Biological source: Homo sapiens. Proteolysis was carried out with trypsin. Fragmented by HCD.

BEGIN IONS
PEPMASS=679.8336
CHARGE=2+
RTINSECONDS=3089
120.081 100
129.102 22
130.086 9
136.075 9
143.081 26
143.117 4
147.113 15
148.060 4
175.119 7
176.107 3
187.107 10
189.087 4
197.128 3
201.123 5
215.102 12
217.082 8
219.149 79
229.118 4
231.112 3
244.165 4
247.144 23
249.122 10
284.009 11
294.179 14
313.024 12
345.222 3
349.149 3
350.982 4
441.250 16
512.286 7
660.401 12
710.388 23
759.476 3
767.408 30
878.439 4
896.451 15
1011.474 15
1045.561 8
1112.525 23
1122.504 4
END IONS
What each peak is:
147.11: y(1) +K
294.18: y(2) +F
441.25: y(3) +F
512.29: y(4) +A
710.39: y(6) +PT
767.41: y(7) +G
896.45: y(8) +E
1011.47: y(9) +N(+0.98)
1112.53: y(10) +T
247.14: b(2) +VF
129.10: y(1)-H2O
130.09: y(1)-NH3
878.44: y(8)-H2O
219.15: a(2)
189.09: int TN(+0.98)-CO
217.08: int TN(+0.98)
231.11: int FT-H2O
249.12: int FT
120.08: imm F
Rank 1: VFTN(+0.98)EGPTAFFK (0.99)
Chemical formula: C65H91N13O19 | Intensity explained: 73% | Bond coverage: 9 of 11 | Neutral mass: 1357.653 Da | Order taken from the database: V1-F2, P7-T8